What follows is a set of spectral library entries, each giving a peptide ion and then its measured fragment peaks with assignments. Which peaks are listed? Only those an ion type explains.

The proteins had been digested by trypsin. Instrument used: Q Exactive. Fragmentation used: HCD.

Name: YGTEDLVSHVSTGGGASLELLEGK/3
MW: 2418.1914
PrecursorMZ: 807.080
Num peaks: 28
173.129 394 internal-SL-CO
201.124 674 internal-SL
204.135 412 y2
221.093 728 b2
225.099 294 internal-SH
304.130 172 b3-H2O
315.168 202 y3-H2O
322.141 251 b3
324.169 372 internal-VSH
333.178 361 y3
433.174 307 b4-H2O
446.263 488 y4
559.347 437 y5
688.389 594 y6
801.477 281 y7
821.427 276 y17(2+)
821.930 377 y17(2+) iso1
870.963 450 y18(2+)
888.508 797 y8
927.505 176 y19(2+)
959.544 301 y9
1016.568 319 y10
1073.587 339 y11
1130.611 769 y12
1231.652 563 y13
1318.688 999 y14
1417.768 201 y15
1641.848 224 y17
Certainty: fairly confident